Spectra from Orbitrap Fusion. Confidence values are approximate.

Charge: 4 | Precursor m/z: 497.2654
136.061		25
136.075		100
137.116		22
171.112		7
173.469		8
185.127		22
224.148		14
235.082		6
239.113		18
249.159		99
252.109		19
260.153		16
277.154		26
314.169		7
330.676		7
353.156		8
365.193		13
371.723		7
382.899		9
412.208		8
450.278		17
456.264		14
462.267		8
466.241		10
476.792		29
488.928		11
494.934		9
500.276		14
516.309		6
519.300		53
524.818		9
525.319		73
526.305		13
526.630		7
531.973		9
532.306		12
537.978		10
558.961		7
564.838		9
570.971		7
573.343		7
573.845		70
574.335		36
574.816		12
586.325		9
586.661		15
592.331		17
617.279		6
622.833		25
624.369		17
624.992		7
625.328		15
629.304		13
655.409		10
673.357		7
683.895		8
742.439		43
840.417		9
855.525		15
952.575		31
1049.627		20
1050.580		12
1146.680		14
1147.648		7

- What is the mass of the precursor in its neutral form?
  It comes to 1985.032 Da, via (m/z − 1.00728) × 4.

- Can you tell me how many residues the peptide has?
  16 amino acid residues.

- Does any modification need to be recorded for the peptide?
  Yes (a heavy SILAC label on K12, phosphorylation on S13, a heavy SILAC label on K14 and a heavy SILAC label on R16).

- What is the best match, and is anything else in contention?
  LYINHTPPPLSK(+8)S(ph)K(+8)ER(+10)
Conf.: almost certain, 99%
Runners-up: -

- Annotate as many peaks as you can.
  136.08,immonium Y
185.13,y1
224.15,int SK(+8)
239.11,int HT
249.16,a2
252.11,int NH
260.15,y4-H3PO4^2+
277.15,b2
314.17,y2
353.16,int NHT
365.19,int INH
371.72,y6-H3PO4^2+
450.28,y3
466.24,int INHT
476.79,y8-H3PO4^2+
494.93,y12^3+
519.30,y4-H3PO4
525.32,y9-H3PO4^2+
573.85,y10-H3PO4^2+
617.28,y4
622.83,y10^2+
624.37,y11-H3PO4^2+
624.99,y15^3+
625.33,y15^3+ isotope
655.41,y5-H3PO4
673.36,y11^2+
742.44,y6-H3PO4
840.42,y6
855.53,y7-H3PO4
952.58,y8-H3PO4
1049.63,y9-H3PO4
1146.68,y10-H3PO4

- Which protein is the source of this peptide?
  THO complex subunit 2 (THOC2, Q8NI27), residues 1438 to 1453.

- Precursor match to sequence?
  Theoretical m/z 497.2659; mass error -1.0 ppm.

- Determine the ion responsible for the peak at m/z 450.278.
  At m/z 450.278 the ion is y3, which denotes the last 3 residues (KER), charge 1+.

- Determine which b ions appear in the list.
  b2.